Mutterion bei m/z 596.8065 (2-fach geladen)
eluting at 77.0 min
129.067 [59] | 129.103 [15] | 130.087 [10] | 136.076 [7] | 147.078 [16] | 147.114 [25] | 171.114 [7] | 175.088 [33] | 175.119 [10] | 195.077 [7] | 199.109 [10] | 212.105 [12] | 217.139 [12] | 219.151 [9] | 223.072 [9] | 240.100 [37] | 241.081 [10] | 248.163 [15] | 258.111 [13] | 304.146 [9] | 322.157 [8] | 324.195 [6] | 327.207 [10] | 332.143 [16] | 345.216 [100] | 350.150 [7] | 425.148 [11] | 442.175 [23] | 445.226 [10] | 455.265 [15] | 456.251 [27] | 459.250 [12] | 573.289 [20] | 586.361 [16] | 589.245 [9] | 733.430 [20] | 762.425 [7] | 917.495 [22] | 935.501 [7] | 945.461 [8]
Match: EQW[Oxidation]FLQPTK
P(correct): 0.90
Mods: oxidation on W3
Monoisotopic mass: 1191.5924 Da
Precursor mass error: +5.0 ppm
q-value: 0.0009
Observed mass: 1191.598 Da
Explained peaks:
- y1, 147.114
- y2, 248.163
- y3, 345.216
- y5, 586.361
- y6, 733.430
- y7, 935.501
- b2, 258.111
- b7, 945.461
- y1-H2O, 129.103
- y1-NH3, 130.087
- y3-H2O, 327.207
- y4-H2O, 455.265
- y4-NH3, 456.251
- y7-H2O, 917.495
- y7-H2O++, 459.250
- b2-H2O, 240.100
- b2-NH3, 241.081
- b3-H2O, 442.175
- b4-H2O, 589.245
- PT-CO internal, 171.114
- PT internal, 199.109
- W[Oxidation]F-CO internal, 322.157
- W[Oxidation]F internal, 350.150

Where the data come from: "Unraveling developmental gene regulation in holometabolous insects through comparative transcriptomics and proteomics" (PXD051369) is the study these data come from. The sample comes from Bombyx mori. The digesting enzyme was trypsin. Setup: Orbitrap Exploris 480, HCD.